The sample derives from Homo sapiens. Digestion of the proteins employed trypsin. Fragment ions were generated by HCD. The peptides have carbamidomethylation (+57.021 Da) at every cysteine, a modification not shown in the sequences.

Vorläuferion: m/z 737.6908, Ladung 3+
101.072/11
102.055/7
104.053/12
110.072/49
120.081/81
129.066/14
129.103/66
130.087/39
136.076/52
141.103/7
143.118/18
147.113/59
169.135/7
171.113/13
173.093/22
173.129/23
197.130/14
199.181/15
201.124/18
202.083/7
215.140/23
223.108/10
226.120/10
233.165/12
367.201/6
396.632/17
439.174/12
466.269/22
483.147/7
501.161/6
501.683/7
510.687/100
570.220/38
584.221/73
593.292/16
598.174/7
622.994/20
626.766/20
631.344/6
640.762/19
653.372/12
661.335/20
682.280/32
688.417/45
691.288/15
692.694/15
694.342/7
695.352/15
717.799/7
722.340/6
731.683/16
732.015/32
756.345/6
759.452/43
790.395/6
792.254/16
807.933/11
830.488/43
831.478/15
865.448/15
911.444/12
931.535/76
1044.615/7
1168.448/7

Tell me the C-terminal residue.
Lysine [K].

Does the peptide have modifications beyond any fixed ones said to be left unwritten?
Yes, it carries deamidation on N5.

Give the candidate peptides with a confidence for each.
DDDHN(+0.98)GHIDFITAASNLRAK
Confidence: secure

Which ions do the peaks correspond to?
H immonium 110.07
F immonium 120.08
y1-H2O 129.10
y1-NH3 130.09
y1 147.11
int TA 173.09
int IT-H2O 197.13
y2-NH3 201.12
int SN 202.08
int IT 215.14
b7(2+) 396.63
y9(2+) 466.27
b4 483.15
b9-H2O(2+) 501.68
b9(2+) 510.69
b10(2+) 584.22
b5 598.17
b11(2+) 640.76
b12-H2O(2+) 682.28
y6 688.42
b12(2+) 691.29
b13-H2O(2+) 717.80
precursor-H2O(3+) 731.68
precursor-NH3(3+) 732.02
y7 759.45
b7 792.25
y8 830.49
y9 931.54
y10 1044.62